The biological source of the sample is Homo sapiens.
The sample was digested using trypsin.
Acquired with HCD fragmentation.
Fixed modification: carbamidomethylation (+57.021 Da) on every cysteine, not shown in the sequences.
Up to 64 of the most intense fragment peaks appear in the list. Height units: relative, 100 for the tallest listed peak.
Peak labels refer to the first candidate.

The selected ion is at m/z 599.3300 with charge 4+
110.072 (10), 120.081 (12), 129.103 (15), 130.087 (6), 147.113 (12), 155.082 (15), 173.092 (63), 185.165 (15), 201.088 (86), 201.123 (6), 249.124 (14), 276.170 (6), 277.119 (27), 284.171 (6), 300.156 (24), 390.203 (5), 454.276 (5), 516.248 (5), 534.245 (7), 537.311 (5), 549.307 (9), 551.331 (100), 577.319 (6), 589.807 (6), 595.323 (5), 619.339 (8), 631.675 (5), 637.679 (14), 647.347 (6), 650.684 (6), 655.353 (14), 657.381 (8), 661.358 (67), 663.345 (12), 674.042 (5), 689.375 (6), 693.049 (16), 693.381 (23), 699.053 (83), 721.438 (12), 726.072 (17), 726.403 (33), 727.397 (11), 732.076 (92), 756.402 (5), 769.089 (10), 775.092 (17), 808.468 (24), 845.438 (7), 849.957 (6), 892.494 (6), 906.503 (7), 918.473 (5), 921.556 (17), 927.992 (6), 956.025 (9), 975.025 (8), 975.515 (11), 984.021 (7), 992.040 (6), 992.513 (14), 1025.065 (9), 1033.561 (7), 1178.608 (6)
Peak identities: 110.072 [imm(H)], 120.081 [imm(F)], 129.103 [y1-H2O], 130.087 [y1-NH3], 147.113 [y1], 173.092 [a2], 201.088 [b2], 276.170 [int(KF)], 284.171 [y2], 300.156 [b3], 549.307 [y18^4], 589.807 [y9^2], 637.679 [y15^3], 661.358 [y16^3], 663.345 [y10^2], 693.381 [b13-NH3^2], 699.053 [y17^3], 727.397 [y11^2], 732.076 [y18^3], 775.092 [y19^3], 845.438 [y6], 956.025 [y15^2], 992.040 [b17^2], 992.513 [y7], 1178.608 [y9]
Call: AEVIAGRMLKFSVFYRNQHK
Confidence: 0.99
Modified residues: none
Elemental formula: C109H172N32O27S
Precursor mass error: +4.9 ppm
Intensity explained: 56%
Protein match: Phytanoyl-CoA hydroxylase-interacting protein-like (PHYHIPL, Q96FC7)
Protein's organism: Homo sapiens